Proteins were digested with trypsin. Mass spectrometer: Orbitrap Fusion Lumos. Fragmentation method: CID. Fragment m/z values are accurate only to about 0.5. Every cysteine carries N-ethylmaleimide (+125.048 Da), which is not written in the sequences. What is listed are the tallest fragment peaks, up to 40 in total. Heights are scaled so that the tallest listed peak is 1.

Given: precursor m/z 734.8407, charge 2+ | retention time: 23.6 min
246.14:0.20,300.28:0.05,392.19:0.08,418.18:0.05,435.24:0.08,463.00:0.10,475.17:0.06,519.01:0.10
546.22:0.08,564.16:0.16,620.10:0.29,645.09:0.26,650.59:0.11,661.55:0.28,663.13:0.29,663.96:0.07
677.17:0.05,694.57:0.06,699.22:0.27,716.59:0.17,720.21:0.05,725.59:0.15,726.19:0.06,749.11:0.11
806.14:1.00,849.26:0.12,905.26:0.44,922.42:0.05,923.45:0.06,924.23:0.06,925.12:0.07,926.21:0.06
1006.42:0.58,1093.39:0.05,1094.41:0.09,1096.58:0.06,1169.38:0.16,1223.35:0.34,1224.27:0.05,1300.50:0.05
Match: APMYTVGETTGDAR, probability 0.99
Modified residues: none
Formula: C61H97N17O23S
Theoretical neutral mass: 1467.6664 Da
Explained intensity: 78%
Neutral mass: 1467.667 Da
Residues whose order the peaks leave open: G11-D12, A13-R14
Marked peaks:
246.14  y2
418.18  y4
519.01  y5
620.10  y6
749.11  y7
806.14  y8
905.26  y9
1006.42  y10
1169.38  y11
1300.50  y12
650.59  y12++
699.22  y13++
463.00  b4
564.16  b5
663.13  b6
720.21  b7
849.26  b8
1223.35  b12
546.22  b5-H2O
645.09  b6-H2O
725.59  precursor-H2O++
663.96  b6 isotope
1224.27  b12 isotope